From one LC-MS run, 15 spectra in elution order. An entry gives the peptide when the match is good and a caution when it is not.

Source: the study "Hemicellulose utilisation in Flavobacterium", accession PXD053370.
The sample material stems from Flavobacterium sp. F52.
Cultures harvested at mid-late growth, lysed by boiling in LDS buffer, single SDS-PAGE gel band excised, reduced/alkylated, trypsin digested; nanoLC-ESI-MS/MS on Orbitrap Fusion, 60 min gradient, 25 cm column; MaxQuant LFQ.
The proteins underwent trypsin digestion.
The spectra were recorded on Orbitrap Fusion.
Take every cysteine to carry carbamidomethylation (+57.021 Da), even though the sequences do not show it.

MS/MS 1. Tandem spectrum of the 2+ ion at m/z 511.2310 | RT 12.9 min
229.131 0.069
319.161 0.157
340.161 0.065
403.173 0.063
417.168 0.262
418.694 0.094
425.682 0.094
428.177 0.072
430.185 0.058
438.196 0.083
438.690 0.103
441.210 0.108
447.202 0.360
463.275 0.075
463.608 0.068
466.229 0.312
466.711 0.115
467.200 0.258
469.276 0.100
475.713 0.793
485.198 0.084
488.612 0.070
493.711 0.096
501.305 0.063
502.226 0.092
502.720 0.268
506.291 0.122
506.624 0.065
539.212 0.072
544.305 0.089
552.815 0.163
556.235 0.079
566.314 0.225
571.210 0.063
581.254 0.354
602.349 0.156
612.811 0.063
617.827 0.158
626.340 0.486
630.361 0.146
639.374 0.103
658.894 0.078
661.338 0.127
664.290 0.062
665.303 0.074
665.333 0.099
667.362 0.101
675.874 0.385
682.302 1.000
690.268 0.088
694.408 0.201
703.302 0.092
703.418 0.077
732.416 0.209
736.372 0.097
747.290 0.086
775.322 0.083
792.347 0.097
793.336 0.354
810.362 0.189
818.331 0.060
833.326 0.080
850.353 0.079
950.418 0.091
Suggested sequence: none found

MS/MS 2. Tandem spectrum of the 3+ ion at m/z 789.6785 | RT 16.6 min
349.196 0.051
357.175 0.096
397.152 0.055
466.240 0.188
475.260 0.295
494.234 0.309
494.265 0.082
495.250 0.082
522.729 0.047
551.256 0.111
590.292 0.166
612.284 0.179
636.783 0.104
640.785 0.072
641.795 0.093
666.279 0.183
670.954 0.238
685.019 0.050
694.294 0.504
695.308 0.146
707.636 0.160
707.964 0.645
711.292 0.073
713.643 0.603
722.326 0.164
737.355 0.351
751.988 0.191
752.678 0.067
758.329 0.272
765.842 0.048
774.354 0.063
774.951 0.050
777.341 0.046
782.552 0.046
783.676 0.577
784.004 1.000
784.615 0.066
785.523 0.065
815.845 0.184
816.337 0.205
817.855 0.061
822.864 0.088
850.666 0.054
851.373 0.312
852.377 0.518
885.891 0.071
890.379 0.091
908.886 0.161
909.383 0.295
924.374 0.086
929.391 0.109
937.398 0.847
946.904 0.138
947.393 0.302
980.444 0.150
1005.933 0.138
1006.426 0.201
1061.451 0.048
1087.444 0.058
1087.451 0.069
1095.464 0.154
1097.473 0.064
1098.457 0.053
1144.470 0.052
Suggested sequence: no confident match

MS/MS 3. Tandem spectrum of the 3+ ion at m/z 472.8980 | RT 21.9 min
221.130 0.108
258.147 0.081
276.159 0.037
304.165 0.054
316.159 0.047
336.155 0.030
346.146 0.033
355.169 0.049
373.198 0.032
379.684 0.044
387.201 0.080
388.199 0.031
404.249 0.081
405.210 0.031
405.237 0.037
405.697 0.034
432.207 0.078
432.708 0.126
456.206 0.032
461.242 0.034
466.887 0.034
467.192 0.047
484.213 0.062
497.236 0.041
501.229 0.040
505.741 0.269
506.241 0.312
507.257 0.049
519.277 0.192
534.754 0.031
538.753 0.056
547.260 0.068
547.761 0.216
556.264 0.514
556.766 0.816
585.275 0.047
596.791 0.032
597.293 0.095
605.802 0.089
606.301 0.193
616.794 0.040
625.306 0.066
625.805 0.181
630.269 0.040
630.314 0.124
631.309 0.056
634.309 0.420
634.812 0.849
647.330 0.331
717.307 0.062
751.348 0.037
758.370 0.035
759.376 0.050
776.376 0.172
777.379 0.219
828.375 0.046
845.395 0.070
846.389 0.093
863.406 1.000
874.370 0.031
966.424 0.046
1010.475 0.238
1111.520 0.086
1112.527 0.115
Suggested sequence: not identified
Some peaks fit a peptide that may have been co-isolated: FGVTFSEQDKEK, 3+, precursor 472.23. Ions: 304.165 -> b3, 404.249 -> y3, 405.210 -> b4, 519.277 -> y4, 776.376 -> y6, 863.406 -> y7, 1010.475 -> y8, 1111.520 -> y9

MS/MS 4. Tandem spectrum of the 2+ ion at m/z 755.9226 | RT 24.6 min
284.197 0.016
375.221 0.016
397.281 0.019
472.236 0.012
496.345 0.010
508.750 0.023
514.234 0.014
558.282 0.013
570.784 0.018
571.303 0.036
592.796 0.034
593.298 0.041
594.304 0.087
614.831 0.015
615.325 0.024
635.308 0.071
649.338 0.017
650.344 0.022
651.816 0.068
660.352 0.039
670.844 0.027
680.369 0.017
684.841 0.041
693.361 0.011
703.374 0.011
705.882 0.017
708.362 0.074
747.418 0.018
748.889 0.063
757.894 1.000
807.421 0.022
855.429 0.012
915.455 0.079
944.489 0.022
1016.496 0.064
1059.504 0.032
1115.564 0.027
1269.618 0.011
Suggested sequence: unidentified

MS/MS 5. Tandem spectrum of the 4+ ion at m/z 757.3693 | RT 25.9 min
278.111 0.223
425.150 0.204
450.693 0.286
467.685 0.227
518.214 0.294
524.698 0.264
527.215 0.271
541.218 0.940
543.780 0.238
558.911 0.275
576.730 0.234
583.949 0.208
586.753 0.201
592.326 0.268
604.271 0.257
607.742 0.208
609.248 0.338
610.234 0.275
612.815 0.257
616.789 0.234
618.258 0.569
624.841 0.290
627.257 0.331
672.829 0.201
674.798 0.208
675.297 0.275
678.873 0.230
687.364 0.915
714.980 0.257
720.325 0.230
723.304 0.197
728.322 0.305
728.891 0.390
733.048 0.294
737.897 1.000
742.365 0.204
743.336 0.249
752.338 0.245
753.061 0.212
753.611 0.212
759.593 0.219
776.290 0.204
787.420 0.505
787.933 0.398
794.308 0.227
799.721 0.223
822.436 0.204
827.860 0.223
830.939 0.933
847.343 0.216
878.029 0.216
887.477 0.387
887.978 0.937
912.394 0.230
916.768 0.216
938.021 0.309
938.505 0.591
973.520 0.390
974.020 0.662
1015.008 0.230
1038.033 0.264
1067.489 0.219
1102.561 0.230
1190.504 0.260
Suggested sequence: unknown

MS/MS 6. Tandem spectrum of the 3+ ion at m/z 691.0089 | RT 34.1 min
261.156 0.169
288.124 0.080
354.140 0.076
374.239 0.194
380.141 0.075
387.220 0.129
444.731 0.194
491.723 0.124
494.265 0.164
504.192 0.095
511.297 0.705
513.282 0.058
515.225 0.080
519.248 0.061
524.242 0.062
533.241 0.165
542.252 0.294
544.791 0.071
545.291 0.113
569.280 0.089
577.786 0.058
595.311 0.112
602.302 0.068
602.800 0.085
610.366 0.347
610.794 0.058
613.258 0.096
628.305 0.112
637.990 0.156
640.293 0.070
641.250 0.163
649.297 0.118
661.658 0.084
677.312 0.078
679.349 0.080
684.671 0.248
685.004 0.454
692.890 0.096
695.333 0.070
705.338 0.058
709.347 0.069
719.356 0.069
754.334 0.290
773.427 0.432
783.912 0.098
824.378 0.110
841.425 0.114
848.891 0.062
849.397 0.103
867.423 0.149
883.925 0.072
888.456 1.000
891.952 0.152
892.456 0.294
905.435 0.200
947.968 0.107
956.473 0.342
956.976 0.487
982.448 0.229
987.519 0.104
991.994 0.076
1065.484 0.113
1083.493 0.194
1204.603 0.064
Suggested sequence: unknown
Some peaks fit a peptide that may have been co-isolated: SAETDHLLDTVDYVHLNK, 3+, precursor 690.67. Ions: 261.156 -> y2, 374.239 -> y3, 504.192 -> b5, 511.297 -> y4, 610.366 -> y5, 641.250 -> b6, 754.334 -> b7, 773.427 -> y6, 867.423 -> b8, 888.456 -> y7, 982.448 -> b9, 987.519 -> y8, 1083.493 -> b10

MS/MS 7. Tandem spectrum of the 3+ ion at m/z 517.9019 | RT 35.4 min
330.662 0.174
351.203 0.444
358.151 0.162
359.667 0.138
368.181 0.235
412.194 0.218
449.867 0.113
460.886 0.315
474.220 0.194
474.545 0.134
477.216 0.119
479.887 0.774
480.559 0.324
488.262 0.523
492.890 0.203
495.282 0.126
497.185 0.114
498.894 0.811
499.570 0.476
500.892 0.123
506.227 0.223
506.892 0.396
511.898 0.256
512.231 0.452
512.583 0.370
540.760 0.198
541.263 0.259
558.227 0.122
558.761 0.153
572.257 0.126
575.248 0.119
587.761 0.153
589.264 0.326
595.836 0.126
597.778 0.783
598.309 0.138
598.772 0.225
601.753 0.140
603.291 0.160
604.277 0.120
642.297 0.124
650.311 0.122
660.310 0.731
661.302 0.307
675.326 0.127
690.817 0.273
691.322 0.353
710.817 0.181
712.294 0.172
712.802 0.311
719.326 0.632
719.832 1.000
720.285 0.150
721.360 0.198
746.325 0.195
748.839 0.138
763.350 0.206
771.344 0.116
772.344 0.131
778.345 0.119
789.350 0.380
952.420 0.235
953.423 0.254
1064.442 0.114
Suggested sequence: no reliable match

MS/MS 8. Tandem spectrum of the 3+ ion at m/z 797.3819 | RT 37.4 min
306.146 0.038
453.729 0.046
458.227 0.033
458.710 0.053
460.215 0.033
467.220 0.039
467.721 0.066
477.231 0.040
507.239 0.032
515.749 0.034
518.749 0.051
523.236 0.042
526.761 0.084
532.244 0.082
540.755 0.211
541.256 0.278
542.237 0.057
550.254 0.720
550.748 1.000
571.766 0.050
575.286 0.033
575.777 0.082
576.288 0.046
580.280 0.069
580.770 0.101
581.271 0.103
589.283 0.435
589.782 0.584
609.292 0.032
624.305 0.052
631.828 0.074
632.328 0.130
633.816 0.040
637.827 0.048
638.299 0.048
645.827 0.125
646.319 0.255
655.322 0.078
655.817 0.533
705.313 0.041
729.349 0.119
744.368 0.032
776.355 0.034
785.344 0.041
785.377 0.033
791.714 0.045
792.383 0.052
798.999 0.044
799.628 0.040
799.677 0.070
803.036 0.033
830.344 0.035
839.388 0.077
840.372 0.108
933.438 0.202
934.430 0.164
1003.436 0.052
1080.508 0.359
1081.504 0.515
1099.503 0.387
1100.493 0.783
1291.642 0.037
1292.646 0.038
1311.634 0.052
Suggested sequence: unassigned

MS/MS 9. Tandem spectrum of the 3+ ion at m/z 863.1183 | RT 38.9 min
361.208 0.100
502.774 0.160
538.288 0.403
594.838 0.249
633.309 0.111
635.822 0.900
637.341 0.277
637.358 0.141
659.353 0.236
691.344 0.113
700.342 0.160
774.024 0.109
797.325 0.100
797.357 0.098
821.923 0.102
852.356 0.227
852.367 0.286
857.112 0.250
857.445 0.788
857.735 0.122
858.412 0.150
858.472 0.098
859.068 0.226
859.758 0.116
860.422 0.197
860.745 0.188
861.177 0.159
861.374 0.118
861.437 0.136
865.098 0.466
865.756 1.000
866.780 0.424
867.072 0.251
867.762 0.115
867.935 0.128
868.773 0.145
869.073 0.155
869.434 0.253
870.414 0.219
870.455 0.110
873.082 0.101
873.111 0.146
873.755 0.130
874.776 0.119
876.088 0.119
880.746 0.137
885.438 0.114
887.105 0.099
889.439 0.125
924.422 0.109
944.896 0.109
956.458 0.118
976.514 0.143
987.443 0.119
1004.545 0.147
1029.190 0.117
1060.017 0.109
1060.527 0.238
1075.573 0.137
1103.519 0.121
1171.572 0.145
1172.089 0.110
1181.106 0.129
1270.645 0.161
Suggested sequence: unknown

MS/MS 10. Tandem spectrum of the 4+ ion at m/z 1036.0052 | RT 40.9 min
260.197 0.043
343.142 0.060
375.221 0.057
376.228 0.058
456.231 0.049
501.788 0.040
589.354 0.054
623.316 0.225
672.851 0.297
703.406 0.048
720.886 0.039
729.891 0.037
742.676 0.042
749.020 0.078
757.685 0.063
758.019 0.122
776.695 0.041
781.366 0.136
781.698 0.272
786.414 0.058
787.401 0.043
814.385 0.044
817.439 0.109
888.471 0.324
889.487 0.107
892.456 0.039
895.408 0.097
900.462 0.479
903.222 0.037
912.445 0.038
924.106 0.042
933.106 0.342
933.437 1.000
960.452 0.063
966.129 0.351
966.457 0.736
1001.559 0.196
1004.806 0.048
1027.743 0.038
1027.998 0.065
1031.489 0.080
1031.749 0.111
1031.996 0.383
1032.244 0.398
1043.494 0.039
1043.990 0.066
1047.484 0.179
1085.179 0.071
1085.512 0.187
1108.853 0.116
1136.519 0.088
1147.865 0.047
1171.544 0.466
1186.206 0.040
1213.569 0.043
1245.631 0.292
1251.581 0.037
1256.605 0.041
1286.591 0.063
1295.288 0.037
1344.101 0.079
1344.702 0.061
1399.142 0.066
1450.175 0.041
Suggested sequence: no confident match

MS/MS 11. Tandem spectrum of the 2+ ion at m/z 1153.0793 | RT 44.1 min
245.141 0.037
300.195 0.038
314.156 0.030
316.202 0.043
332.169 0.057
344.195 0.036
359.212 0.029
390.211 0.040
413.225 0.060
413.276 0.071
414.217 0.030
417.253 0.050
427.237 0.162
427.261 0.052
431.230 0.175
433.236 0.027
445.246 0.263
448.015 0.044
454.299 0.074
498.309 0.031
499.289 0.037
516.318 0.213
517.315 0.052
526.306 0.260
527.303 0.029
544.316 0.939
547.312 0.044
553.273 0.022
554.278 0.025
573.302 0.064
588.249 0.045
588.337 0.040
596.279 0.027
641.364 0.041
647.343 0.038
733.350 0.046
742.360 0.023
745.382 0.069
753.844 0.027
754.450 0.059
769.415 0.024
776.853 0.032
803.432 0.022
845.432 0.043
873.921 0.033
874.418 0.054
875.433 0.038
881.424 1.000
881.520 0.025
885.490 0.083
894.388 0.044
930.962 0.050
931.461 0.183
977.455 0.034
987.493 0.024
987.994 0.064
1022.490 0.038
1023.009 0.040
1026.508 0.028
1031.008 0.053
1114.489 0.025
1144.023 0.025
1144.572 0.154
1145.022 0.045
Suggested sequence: not identified

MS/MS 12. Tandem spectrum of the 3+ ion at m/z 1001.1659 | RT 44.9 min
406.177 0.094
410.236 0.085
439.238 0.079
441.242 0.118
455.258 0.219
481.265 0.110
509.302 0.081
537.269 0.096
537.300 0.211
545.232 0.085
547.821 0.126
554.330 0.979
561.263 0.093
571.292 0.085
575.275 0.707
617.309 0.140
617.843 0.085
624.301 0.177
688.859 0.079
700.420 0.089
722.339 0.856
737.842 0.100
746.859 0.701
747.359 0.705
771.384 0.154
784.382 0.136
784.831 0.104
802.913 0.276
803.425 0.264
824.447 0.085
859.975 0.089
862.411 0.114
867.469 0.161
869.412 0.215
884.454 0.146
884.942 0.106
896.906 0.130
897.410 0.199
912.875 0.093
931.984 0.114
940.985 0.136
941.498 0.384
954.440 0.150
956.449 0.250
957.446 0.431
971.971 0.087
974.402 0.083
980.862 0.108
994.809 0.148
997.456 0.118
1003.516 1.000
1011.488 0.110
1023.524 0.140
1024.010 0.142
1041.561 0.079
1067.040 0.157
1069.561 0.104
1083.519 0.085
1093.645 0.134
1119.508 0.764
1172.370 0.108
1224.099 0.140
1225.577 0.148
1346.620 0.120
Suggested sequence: none found
Some peaks fit a peptide that may have been co-isolated: VGALNVPQSIIDAGGDPYIYSFFPESSR, 3+, precursor 1000.50. Ions: 455.258 -> b5, 554.330 -> b6, 575.275 -> y5, 869.412 -> y7, 956.449 -> y8, 1119.508 -> y9

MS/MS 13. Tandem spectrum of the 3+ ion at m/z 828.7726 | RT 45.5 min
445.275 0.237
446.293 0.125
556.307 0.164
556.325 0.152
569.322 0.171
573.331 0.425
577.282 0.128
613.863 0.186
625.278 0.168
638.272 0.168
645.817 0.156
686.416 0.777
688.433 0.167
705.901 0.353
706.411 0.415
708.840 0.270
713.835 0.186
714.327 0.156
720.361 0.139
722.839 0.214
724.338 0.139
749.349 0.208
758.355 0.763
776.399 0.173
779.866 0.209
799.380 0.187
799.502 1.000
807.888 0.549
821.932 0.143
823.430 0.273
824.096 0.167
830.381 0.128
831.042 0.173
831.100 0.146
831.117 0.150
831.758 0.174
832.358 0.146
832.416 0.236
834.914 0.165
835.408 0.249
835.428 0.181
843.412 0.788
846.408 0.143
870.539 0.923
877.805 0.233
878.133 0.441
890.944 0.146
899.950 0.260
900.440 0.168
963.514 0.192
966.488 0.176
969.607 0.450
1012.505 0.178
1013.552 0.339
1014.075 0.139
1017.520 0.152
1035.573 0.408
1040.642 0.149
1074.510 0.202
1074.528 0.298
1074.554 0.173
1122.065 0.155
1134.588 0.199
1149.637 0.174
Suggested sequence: LKPFEADNGTPSWAVALLQNIAK with an M+1 precursor [fairly confident]
Chemical formula: C114H179N29O33
Assignments: 445.275 -> y4, 556.307 -> y5-NH3, 573.331 -> y5, 577.282 -> b11-NH3^2, 613.863 -> y11^2, 686.416 -> y6, 705.901 -> y13^2, 713.835 -> b13-NH3^2, 749.349 -> b14-NH3^2, 799.502 -> y7, 870.539 -> y8, 890.944 -> b17-NH3^2, 969.607 -> y9, 1040.642 -> y10

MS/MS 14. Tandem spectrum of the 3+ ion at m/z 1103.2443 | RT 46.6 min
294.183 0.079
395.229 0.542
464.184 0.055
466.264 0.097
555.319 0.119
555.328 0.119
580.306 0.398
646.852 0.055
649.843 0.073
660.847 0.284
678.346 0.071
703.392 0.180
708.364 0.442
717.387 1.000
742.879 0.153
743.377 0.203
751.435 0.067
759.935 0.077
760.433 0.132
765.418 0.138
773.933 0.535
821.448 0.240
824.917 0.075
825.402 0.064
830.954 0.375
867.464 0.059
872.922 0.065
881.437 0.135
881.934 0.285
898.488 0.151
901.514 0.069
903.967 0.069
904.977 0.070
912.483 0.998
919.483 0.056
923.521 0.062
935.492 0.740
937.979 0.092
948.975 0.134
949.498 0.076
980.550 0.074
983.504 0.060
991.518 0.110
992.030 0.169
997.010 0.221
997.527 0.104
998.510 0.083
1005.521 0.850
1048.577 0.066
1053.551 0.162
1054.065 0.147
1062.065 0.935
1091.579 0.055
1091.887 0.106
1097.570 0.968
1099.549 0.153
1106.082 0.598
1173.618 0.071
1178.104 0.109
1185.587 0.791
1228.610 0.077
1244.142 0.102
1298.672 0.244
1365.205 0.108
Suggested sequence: not identified
Some peaks fit a peptide that may have been co-isolated: LNGLRPVTAGPENLINYWISYNLQNATFK, 3+, precursor 1102.91. Ions: 294.183 -> y2, 395.229 -> y3, 466.264 -> y4, 580.306 -> y5, 708.364 -> y6, 821.448 -> y7, 935.492 -> y8, 1185.587 -> y10, 1298.672 -> y11

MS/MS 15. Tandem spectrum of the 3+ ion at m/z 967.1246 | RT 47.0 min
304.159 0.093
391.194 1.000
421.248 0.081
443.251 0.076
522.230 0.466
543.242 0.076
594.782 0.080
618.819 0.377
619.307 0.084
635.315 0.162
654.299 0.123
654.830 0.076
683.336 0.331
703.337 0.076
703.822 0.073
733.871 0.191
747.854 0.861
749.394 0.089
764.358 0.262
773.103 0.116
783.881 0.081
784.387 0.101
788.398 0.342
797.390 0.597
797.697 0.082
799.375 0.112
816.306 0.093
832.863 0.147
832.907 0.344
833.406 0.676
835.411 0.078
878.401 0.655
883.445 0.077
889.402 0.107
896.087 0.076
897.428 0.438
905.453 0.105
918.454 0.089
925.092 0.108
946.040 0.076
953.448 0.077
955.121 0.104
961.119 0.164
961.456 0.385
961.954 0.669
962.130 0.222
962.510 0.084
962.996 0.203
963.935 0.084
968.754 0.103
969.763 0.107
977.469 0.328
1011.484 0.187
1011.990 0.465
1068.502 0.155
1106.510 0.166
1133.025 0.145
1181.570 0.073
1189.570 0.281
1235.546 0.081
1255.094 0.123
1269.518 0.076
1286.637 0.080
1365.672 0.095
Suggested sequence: unidentified